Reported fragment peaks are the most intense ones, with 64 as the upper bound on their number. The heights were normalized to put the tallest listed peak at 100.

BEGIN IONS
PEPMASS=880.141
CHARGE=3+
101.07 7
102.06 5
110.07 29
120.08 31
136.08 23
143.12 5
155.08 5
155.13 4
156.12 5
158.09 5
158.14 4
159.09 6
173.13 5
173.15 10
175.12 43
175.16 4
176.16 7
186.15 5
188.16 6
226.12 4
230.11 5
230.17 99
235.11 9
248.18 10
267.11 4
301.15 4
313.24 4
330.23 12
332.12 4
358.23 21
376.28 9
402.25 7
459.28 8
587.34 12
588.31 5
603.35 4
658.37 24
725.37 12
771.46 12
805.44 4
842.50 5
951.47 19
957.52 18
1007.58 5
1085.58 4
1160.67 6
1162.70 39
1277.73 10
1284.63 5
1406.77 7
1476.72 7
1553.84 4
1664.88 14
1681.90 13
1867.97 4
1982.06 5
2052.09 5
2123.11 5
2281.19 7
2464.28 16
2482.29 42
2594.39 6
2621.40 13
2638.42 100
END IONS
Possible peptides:
  (tmt)-QTQALADQFEDK(tmt)TTSVLER [99%]
Mods: a TMT 6/10/11-plex tag on the N-terminus and a TMT 6/10/11-plex tag on K12; Molecular formula: C108[13C]8H190N28[15N]2O39; Theoretical neutral mass: 2637.4016 Da; Species: Homo sapiens; Observed mass: 2637.401 Da
Marked peaks: Q immonium 101.07 | E immonium 102.06 | F immonium 120.08 | y1-NH3 158.09 | y1 175.12 | intact tag 230.17 | int(TQA) 301.15 | a1 330.23 | b1 358.23 | b2 459.28 | b3 587.34 | y5 603.35 | b4 658.37 | b5 771.46 | y7 805.44 | b6 842.50 | b7 957.52 | b8 1085.58 | y8 1162.70 | y9 1277.73 | y10 1406.77 | b11 1476.72 | y11 1553.84 | y12-NH3 1664.88 | y12 1681.90 | y14 1867.97 | y16 2052.09 | b15 2123.11 | y18 2281.19 | precursor 2638.42

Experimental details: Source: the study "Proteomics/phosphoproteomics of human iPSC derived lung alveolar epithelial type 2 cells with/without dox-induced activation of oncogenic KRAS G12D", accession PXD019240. Sample from Homo sapiens. Recorded for this sample: strain: iPSC line with NKX2-1 GFP and SFTPC tdTomato reporters; material: iPSC-derived alveolar epithelial type 2 cells; genotype: doxycycline-inducible KRAS G12D in AAVS1; extract: whole proteome; tmt mix: doxycycline vs vehicle. Cleaved with trypsin. Acquisition was done on Q Exactive HF-X. Fragments with a clear isotope pattern were recalculated as singly charged ions.